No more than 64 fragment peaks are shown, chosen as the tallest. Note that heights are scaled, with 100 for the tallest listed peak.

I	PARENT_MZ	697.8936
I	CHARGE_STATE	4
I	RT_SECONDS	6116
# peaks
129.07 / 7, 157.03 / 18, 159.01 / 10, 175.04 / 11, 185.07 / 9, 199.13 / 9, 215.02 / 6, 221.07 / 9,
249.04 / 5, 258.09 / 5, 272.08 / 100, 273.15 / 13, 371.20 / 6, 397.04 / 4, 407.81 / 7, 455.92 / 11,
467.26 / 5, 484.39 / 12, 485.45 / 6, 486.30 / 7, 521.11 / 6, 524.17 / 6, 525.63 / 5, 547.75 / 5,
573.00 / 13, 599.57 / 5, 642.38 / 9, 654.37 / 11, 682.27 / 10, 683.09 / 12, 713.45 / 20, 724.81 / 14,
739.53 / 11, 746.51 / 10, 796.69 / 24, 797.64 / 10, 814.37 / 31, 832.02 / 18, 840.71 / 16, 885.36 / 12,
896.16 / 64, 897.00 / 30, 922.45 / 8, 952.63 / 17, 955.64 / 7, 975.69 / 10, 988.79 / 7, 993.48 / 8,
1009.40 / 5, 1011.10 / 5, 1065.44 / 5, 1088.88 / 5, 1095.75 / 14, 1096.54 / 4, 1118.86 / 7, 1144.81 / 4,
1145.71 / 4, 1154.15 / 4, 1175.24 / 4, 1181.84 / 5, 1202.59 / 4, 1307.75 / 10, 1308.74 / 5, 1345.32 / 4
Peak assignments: 157.03 -> y1-H2O, 175.04 -> y1, 258.09 -> b2, 272.08 -> y2, 371.20 -> b3, 407.81 -> y8++, 455.92 -> b8++, 467.26 -> b4-NH3, 484.39 -> b4, 486.30 -> y4, 547.75 -> b10++, 682.27 -> b12++, 713.45 -> y14++ or y7, 796.69 -> b14++, 814.37 -> y8, 832.02 -> b15++, 885.36 -> y9, 896.16 -> b16++, 952.63 -> b17++, 1095.75 -> b21++ or y21-H2O++, 1307.75 -> b25++
Likeliest peptide: KELIPAEEALRLLDAQLATGGIVDPR
Estimated probability: 0.99
Modified residues: none; Formula: C123H210N34O39; Theoretical neutral mass: 2787.5494 Da; Mass error: -1.5 ppm; Intensity explained: 55%; Cleavages seen: 14 of 25; Protein: Plectin (Plec, Q9QXS1); Taxon: Mus musculus; Precursor neutral mass: 2787.545 Da; Stretches of unproven order: K1-E2, P5-E8, A9-L10, R11-L12, L13-D14, T19-I22, V23-D24

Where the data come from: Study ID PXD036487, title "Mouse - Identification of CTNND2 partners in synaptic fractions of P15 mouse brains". Source species: Mus musculus. Sample details: strain: Swiss; material: brain synaptic membrane fraction; time: postnatal day 15. Digestion enzyme: trypsin. Fragmentation: HCD; instrument: Orbitrap Fusion. Fragment masses are of low resolution, good to about 0.5 m/z.